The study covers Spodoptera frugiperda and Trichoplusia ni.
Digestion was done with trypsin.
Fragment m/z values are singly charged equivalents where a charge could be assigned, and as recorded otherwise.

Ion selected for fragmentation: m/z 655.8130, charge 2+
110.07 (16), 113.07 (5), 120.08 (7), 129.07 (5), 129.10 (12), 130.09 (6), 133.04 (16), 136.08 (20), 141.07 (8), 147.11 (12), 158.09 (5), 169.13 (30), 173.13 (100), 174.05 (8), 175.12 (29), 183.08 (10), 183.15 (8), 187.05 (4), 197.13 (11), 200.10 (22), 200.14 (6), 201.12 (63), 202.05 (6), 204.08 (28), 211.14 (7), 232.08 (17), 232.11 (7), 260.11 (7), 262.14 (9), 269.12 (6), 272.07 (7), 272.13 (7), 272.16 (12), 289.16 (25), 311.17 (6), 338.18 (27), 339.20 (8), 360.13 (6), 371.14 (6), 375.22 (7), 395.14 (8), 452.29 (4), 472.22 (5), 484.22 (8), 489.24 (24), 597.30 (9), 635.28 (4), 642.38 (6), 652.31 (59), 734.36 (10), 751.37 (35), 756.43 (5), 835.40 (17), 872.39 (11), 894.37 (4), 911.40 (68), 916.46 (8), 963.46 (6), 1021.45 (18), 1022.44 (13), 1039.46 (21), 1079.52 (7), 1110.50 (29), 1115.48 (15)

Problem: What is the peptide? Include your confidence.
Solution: SLAQC(+57.02)VYAENR (99%)

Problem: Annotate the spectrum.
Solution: 133.04 [Imm-C(cam)] | 136.08 [Imm-Y] | 158.09 [y1-NH3] | 173.13 [a2] | 175.12 [y1] | 200.10 [AQ internal] | 201.12 [b2] | 232.11 [C(+57.02)V-CO internal] | 260.11 [C(+57.02)V internal] | 272.13 [y2-NH3] | 272.16 [b3] | 289.16 [y2] | 360.13 [AQC(+57.02) internal] | 472.22 [y4-NH3] | 489.24 [y4] | 635.28 [y5-NH3] | 652.31 [y5] | 751.37 [y6] | 894.37 [y7-NH3] | 911.40 [y7] | 1021.45 [y8-H2O] | 1022.44 [y8-NH3] | 1039.46 [y8] | 1110.50 [y9]

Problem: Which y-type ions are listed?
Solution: y1, y2, y4, y5, y6, y7, y8 and y9.

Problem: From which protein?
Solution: LOW QUALITY PROTEIN: uncharacterized protein LOC118275051 (LOC118275051, A0A9R0DSL1, Spodoptera frugiperda), residues 248 to 258 (shared; other genes: 2).

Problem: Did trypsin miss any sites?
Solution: The peptide contains none.